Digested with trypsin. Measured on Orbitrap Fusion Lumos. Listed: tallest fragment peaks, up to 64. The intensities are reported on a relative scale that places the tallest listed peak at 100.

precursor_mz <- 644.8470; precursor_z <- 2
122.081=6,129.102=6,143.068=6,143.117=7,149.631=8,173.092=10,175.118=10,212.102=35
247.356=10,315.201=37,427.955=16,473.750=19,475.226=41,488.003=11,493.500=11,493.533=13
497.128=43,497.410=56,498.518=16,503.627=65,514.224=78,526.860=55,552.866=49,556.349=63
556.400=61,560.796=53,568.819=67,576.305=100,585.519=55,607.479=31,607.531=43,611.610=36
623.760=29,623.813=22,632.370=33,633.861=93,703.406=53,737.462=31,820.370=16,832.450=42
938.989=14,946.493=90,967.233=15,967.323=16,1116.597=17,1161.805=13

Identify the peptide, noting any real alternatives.
ATGLNEADTKLR
Match probability: 99%

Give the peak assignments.
946.49 y8, 703.41 y6, 832.45 y7, 212.10 b3-H2O, 632.37 y5, 473.75 y8++, 1116.60 y10, 175.12 y1, 173.09 b2

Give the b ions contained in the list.
b2.

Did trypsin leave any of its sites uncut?
1, located after K10.

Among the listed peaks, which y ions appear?
y1, y5, y6, y7, y8 and y10.

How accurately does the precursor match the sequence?
Error in ppm: +0.9 (calculated m/z 644.8464).